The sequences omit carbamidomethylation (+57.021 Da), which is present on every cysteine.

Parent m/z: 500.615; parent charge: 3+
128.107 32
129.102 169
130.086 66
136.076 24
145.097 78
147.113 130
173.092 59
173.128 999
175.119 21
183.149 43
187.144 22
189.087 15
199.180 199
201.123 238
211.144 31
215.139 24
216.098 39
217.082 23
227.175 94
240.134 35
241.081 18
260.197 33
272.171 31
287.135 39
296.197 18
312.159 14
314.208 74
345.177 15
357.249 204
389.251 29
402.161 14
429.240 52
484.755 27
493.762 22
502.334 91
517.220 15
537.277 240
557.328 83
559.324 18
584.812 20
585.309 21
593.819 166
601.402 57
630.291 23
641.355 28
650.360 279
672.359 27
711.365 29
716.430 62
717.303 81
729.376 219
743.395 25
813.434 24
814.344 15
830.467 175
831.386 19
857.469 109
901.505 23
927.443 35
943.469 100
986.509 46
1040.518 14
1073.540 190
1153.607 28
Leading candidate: SILLSEKGDAEPIK
Probability: 0.99
Close rivals: nothing close
Formula: C66H114N16O23 | Monoisotopic mass: 1498.8243 Da | Matched intensity: 75% | Cleavages seen: 11 of 13 | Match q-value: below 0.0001 | Observed mass: 1498.823 Da
Peak labels: 147.11: y1; 260.20: y2; 357.25: y3; 557.33: y5; 672.36: y6; 729.38: y7; 857.47: y8; 429.24: y8^2+; 986.51: y9; 493.76: y9^2+; 1073.54: y10; 537.28: y10^2+; 593.82: y11^2+; 650.36: y12^2+; 201.12: b2; 314.21: b3; 129.10: y1-18; 130.09: y1-17; 711.37: y7-18; 484.76: y9-18^2+; 584.81: y11-18^2+; 585.31: y11-17^2+; 641.36: y12-18^2+; 296.20: b3-18; 173.13: a2; 183.15: internal PI-28; 189.09: internal SE-28; 199.18: internal IL-28; 211.14: internal PI; 217.08: internal SE; 227.18: internal IL; 345.18: internal SEK

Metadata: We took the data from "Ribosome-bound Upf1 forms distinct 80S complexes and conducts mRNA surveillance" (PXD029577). The sample is from Saccharomyces cerevisiae. Conditions of this sample: method: Orbitrap Fusion Lumos, C-terminal FLAG tag dataset. The digestion used trypsin.